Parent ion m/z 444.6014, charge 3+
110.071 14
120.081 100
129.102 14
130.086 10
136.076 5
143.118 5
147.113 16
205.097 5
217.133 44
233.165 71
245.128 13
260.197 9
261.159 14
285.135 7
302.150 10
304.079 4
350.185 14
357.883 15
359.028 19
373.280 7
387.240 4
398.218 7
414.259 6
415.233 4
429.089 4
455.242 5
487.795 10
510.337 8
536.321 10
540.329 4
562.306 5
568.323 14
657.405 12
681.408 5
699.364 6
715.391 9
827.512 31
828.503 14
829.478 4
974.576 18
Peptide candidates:
1. LFPFGIFHLLK | 0.99
Modified residues: none; Monoisotopic mass: 1330.7802 Da; Matched intensity: 82%; Bond coverage: 9 of 10; Observed mass: 1330.782 Da
Peak identities: H immonium = 110.071, F immonium = 120.081, y(1)-H2O = 129.102, y(1)-NH3 = 130.086, y(1) = 147.113, internal FG = 205.097, internal FP-CO = 217.133, a(2) = 233.165, internal FP = 245.128, y(2) = 260.197, b(2) = 261.159, internal FH = 285.135, internal PFG = 302.150, y(9)+++ = 357.883, y(3) = 373.280, internal IFH = 398.218, y(7)++ = 414.259, internal PFGI = 415.233, internal GIFH = 455.242, y(8)++ = 487.795, y(4) = 510.337, y(9)++ = 536.321, b(5) = 562.306, y(5) = 657.405, internal PFGIFH = 699.364, y(7) = 827.512, y(8) = 974.576

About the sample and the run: Organism: Maribacter sp. MAR_2009_72. Sample conditions: strain: MAR_2009_72 (DSM 29384); material: cells; medium: HaHa_100V with 0.3 g/L casamino acids; treatment: galactose; dose: 2 g/L; time: harvest at OD600 0.25. Enzyme: trypsin. Fragmentation by HCD; spectra measured on Q Exactive HF.